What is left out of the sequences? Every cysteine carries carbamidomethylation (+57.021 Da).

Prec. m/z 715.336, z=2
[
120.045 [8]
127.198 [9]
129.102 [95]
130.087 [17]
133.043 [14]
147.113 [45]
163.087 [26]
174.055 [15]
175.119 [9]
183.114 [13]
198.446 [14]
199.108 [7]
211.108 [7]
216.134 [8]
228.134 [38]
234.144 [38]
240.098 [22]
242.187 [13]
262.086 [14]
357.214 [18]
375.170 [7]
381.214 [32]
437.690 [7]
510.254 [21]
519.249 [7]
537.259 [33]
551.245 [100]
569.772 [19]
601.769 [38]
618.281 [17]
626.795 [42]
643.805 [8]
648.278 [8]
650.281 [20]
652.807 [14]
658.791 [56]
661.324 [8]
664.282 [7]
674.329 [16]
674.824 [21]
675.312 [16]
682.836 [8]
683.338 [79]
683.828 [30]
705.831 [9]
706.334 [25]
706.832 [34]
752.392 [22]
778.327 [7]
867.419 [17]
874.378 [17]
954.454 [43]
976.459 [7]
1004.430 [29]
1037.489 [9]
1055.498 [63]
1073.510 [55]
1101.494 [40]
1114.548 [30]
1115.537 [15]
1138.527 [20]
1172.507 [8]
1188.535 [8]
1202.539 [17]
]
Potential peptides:
- INM[Oxidation]TSDNKEFSK [99%]
PTMs: oxidation on M3; Elemental formula: C59H96N16O23S; Theoretical neutral mass: 1428.6555 Da; Matched intensity: 53%; Precursor neutral mass: 1428.657 Da; Residues whose order the peaks leave open: N7-K8
Fragment assignments: y1-H2O 129.10, y1-NH3 130.09, y1 147.11, b2-NH3 211.11, y2-H2O 216.13, b2 228.13, y2 234.14, b3 375.17, y3 381.21, y4 510.25, y9-H2O^2+ 519.25, y10-CH4SO^2+ 569.77, y10^2+ 601.77, y11-CH4SO^2+ 626.80, y11-NH3^2+ 650.28, y11^2+ 658.79, precursor-CH4SO^2+ 683.34, precursor-H2O^2+ 706.33, precursor-H2O^2+ iso1 706.83, y6 752.39, y7 867.42, y8 954.45, y9-H2O 1037.49, y9 1055.50, y10 1202.54

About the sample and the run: Digestion enzyme: trypsin. Frag. method: HCD.